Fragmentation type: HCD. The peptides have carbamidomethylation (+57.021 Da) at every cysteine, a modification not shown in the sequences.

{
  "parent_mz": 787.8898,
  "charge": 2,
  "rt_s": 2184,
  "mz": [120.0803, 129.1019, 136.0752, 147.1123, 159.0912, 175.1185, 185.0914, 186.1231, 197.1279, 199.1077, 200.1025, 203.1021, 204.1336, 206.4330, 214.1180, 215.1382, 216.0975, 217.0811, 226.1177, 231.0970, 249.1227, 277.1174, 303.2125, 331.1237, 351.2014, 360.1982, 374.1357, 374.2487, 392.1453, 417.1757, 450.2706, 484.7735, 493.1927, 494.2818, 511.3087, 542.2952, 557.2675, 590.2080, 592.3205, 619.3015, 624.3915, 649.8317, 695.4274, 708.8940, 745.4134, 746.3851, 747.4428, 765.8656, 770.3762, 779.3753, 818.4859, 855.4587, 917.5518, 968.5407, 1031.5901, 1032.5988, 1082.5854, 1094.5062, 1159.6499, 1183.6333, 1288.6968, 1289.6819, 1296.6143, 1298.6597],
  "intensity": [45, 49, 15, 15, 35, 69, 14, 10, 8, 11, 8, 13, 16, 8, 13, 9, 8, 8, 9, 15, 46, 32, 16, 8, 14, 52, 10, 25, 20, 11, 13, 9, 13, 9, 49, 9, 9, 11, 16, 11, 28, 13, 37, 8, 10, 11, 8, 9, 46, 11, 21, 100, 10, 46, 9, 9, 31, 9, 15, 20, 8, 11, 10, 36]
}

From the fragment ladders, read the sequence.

Given a precursor m/z of 787.8898 and a charge of 2+, the neutral mass equals 1573.765 Da.

In the y series, reading runs from the C-terminus and begins at water plus a proton (19.018):
y1 175.1185: +156.1007 = R
y2 303.2125: +128.0940 = K
y3 374.2487: +71.0362 = A
y4 511.3087: +137.0600 = H
y5 624.3915: +113.0828 = L/I
y6 695.4274: +71.0359 = A
y7 855.4587: +160.0313 = C(+57.02)
y8 968.5407: +113.0820 = L/I
y9 1082.5854: +114.0447 = N
y10 1183.6333: +101.0479 = T
y11 1298.6597: +115.0264 = D
Intact peptide (MH+) less the final y ion: 276.11 = possibly E + F (order not shown)

With a proton (1.007) as the starting point, the b ladder from the N-terminus reads:
b2 277.1174: +276.1101 = possibly E + F (order not shown)
b3 392.1453: +115.0279 = D
b4 493.1927: +101.0474 = T

The steps fix [276.1101 Da]DTNLCALHAKR, where a mass stands for residues that they leave open. I and L are not distinguished.

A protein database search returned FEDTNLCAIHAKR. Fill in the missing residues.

FE accounts for the 276.1101 gap (calc. 276.111).
The whole peptide comes to 1573.767 Da, against 1573.765 measured.

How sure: confident
Assigned peaks: 175.1185 is y1; 303.2125 is y2; 374.2487 is y3; 511.3087 is y4; 624.3915 is y5; 695.4274 is y6; 855.4587 is y7; 968.5407 is y8; 484.7735 is y8++; 1082.5854 is y9; 1183.6333 is y10; 592.3205 is y10++; 1298.6597 is y11; 649.8317 is y11++; 277.1174 is b2; 392.1453 is b3; 493.1927 is b4; 494.2818 is y4-NH3; 374.1357 is b3-H2O; 590.2080 is b5-NH3; 249.1227 is a2; 779.3753 is prec-NH3++; 216.0975 is int(TN); 217.0811 is int(DT); 331.1237 is int(DTN); 120.0803 is Imm-F